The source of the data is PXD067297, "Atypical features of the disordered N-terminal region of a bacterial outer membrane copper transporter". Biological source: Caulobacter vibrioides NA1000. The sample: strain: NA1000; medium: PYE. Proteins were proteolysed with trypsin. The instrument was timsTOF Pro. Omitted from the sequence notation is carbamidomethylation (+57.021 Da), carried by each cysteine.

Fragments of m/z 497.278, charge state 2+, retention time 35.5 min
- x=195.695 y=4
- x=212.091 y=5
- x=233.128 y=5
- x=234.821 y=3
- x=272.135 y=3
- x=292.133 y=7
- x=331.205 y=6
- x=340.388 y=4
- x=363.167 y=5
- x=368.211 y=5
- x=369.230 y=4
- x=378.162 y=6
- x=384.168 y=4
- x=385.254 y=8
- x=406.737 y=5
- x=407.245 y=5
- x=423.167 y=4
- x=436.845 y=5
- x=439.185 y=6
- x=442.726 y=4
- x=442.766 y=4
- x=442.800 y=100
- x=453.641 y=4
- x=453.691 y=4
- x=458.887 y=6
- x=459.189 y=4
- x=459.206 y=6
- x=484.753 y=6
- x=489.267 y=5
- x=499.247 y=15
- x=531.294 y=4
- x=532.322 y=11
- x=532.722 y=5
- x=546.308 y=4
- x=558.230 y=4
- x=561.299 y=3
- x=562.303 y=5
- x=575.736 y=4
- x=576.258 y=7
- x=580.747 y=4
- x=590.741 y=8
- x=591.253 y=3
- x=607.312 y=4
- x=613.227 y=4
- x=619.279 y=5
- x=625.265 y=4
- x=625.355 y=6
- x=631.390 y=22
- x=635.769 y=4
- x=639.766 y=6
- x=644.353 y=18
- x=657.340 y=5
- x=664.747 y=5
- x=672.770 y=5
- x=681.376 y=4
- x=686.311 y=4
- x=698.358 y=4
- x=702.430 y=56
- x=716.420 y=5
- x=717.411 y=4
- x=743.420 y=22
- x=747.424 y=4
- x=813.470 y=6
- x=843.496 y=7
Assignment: YQAVFPIR
Estimated confidence: 98%
Elemental formula: C48H72N12O11 | Calculated monoisotopic mass: 992.5444 Da | Intensity explained: 22% | Bonds covered: 4 of 7 | Protein: LytR/AlgR-family transcriptional regulator (CCNA_00586, A0A0H3C432) | Measured neutral mass: 992.541 Da | Stretches of unproven order: Y1-Q2, P6-R8
Peaks accounted for: 702.430 = y6 | 631.390 = y5 | 532.322 = y4 | 385.254 = y3 | 292.133 = b2 | 813.470 = y7-NH3 | 363.167 = b3